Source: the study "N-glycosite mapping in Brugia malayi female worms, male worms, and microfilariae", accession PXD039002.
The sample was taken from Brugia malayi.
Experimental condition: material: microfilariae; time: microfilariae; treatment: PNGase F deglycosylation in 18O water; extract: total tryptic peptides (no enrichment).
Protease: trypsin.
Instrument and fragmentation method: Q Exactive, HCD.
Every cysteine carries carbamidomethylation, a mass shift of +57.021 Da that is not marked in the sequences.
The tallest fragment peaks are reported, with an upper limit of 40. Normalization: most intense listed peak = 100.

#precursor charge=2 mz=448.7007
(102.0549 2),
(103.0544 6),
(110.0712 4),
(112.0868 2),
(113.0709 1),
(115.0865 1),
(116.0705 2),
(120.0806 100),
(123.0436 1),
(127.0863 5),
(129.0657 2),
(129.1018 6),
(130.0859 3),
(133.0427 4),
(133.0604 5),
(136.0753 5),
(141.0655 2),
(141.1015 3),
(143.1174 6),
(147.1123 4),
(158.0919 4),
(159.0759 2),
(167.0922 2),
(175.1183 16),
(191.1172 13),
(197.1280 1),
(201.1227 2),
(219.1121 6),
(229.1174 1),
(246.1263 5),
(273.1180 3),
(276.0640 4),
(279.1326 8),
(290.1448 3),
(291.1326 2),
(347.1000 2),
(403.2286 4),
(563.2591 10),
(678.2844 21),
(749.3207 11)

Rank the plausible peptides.
FADCIDR - 0.99

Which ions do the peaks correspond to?
y1	175.1183
y2	290.1448
y3	403.2286
y4	563.2591
y5	678.2844
y6	749.3207
b2	219.1121
y1-NH3	158.0919
y2-NH3	273.1180
a2	191.1172
internal-ID-CO	201.1227
internal-ID	229.1174
internal-DC	276.0640
internal-ADC	347.1000
Imm-R-NH3	112.0868
Imm-F	120.0806
Imm-C(cam)	133.0427

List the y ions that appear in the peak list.
y1, y2, y3, y4, y5 and y6.

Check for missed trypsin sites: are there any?
None present.

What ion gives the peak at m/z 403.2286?
m/z 403.2286 is y3: the last 3 residues (IDR), charge 1+.

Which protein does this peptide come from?
EGF-like domain containing protein (Bma-mup-4, A0A4E9F8X6), residues 1179 to 1185.